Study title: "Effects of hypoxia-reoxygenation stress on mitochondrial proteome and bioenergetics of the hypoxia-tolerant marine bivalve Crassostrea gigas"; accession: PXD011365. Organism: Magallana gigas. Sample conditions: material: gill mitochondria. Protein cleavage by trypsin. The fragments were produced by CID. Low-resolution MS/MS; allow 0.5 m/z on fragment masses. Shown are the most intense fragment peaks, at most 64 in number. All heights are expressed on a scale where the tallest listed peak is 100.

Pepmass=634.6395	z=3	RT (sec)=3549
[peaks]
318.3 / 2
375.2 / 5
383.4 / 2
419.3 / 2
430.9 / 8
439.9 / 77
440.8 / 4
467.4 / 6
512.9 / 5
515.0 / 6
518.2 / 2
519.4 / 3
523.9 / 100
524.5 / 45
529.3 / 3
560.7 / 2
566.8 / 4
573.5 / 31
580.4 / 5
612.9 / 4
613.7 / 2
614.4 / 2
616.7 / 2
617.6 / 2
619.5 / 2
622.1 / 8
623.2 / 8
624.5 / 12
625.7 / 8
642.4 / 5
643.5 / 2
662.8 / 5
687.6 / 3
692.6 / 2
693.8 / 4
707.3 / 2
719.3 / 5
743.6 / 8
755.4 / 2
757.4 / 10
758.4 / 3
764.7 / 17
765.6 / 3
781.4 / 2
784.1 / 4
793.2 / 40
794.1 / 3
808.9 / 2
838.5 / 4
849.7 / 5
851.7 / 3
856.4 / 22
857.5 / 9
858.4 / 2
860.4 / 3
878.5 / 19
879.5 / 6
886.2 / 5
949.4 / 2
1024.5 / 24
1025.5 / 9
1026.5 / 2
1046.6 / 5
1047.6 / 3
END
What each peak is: {"318.3": "b3", "375.2": "b4", "439.9": "y8^2+", "519.4": "y5", "523.9": "y10^2+", "529.3": "b6", "573.5": "y11^2+", "624.5": "b7-H2O", "642.4": "b7", "643.5": "b7 isotope", "757.4": "b8", "758.4": "b8 isotope", "764.7": "y15^2+", "781.4": "y7", "793.2": "y16^2+", "856.4": "b9", "857.5": "b9 isotope", "860.4": "y8-H2O", "878.5": "y8", "879.5": "y8 isotope", "949.4": "y9", "1024.5": "b11", "1025.5": "b11 isotope", "1046.6": "y10", "1047.6": "y10 isotope"}
Shortlist:
- GFIGPGIDVPAPDM(+15.99)GTGER - firm, 99%
PTMs: oxidation on M14
Mass error: -1.2 ppm
Intensity explained: 68%
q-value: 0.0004
Measured neutral mass: 1900.897 Da